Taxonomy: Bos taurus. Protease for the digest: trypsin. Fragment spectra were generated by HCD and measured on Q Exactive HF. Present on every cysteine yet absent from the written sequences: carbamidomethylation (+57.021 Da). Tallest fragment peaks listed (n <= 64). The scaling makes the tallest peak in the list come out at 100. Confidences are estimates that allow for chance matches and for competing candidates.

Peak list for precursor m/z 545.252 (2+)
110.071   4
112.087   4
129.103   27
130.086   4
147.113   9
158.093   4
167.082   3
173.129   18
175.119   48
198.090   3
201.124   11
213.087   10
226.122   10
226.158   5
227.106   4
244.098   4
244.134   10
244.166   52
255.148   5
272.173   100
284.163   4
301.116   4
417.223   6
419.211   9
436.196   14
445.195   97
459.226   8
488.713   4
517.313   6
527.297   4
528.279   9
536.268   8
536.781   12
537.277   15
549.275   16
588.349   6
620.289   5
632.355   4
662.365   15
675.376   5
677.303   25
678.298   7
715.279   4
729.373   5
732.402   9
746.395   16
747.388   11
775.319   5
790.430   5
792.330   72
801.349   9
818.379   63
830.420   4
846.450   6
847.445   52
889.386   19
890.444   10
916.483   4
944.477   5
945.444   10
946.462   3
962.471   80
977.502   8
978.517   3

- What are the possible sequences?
  LSPN[Deamidated]GACVDR (confidence 0.99)

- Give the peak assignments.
  175.119 = y1 +R | 620.289 = y5 | 677.303 = y6 +G | 792.330 = y7 +N[Deamidated] | 889.386 = y8 +P | 445.195 = y8++ | 488.713 = y9++ +S | 201.124 = b2 +LS | 158.093 = y1-NH3 | 436.196 = y8-H2O++ | 173.129 = a2 | 112.087 = immonium R-NH3

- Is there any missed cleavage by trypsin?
  Count: 0.

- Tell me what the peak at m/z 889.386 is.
  The annotation at m/z 889.386 is y8, which stands for the last 8 residues (PNGACVDR), charge 1+.

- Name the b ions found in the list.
  b2.